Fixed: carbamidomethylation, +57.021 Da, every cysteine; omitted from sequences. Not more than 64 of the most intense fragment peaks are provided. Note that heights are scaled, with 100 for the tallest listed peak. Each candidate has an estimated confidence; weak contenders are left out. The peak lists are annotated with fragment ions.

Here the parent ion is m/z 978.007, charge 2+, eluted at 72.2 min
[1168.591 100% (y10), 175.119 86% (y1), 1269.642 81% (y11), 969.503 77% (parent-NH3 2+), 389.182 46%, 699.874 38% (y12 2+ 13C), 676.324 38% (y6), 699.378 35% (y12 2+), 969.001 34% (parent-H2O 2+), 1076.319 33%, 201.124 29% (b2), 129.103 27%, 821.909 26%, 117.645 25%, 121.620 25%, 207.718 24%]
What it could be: {"SLLEDKTHEILGSLEDR": 0.90}
Theoretical neutral mass: 1954.0007 Da
Matched intensity: 72%
Cleavages seen: 6 of 16
Protein: Nestin (Nes, Q6P5H2)
Position in protein: 907-923

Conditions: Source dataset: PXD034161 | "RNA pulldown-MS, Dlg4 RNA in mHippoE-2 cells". Source organism: Mus musculus. The sample: strain: mHippoE-2; material: hippocampal cell line lysate; extract: RNA pulldown, streptavidin-agarose, biotin elution. The proteins were cleaved with trypsin. The data come from Q Exactive HF.